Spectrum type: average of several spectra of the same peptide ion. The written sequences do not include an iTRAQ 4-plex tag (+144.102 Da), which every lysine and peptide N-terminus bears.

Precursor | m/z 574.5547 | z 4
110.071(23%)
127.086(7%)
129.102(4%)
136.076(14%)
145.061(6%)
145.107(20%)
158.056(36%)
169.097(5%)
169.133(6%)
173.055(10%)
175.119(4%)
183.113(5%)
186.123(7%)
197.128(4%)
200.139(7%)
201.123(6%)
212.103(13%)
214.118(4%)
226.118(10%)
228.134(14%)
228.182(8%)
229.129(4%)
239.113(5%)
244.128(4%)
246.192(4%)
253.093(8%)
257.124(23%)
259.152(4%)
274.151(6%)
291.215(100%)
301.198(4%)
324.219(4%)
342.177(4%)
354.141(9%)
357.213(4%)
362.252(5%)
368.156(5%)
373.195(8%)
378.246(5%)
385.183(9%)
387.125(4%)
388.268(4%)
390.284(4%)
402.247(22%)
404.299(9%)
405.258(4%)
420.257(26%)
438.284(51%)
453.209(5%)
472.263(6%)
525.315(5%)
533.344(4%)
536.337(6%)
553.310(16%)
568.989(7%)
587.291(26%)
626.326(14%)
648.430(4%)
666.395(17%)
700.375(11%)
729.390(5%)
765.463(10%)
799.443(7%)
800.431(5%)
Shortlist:
- NNVDIVVTHDWPNNIEK, 99%
Modifications: only the fixed ones; Elemental formula: C96[13C]6H159N27[15N]2O31; Calculated monoisotopic mass: 2294.1899 Da; Share of listed intensity explained: 41%; Order not shown by the fragments: V7-D10, W11-N14
Peak assignments:
110.071(23%) = immonium H
127.086(7%) = none
129.102(4%) = none
136.076(14%) = none
145.061(6%) = none
145.107(20%) = intact tag
158.056(36%) = none
169.097(5%) = none
169.133(6%) = none
173.055(10%) = none
175.119(4%) = none
183.113(5%) = none
186.123(7%) = none
197.128(4%) = none
200.139(7%) = none
201.123(6%) = none
212.103(13%) = none
214.118(4%) = none
226.118(10%) = none
228.134(14%) = none
228.182(8%) = none
229.129(4%) = none
239.113(5%) = none
244.128(4%) = none
246.192(4%) = none
253.093(8%) = none
257.124(23%) = none
259.152(4%) = b1+
274.151(6%) = none
291.215(100%) = y1+
301.198(4%) = none
324.219(4%) = none
342.177(4%) = internal-NNI
354.141(9%) = internal-THD
357.213(4%) = none
362.252(5%) = none
368.156(5%) = none
373.195(8%) = b2+
378.246(5%) = none
385.183(9%) = none
387.125(4%) = none
388.268(4%) = none
390.284(4%) = none
402.247(22%) = y2-H2O+
404.299(9%) = none
405.258(4%) = none
420.257(26%) = y2+
438.284(51%) = none
453.209(5%) = internal-VTHD
472.263(6%) = b3+
525.315(5%) = none
533.344(4%) = y3+
536.337(6%) = none
553.310(16%) = none
568.989(7%) = none
587.291(26%) = b4+
626.326(14%) = b10++
648.430(4%) = none
666.395(17%) = none
700.375(11%) = b5+
729.390(5%) = none
765.463(10%) = none
799.443(7%) = b6+
800.431(5%) = none

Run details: This one is from Plasmodium falciparum. Peptide fragmentation: HCD.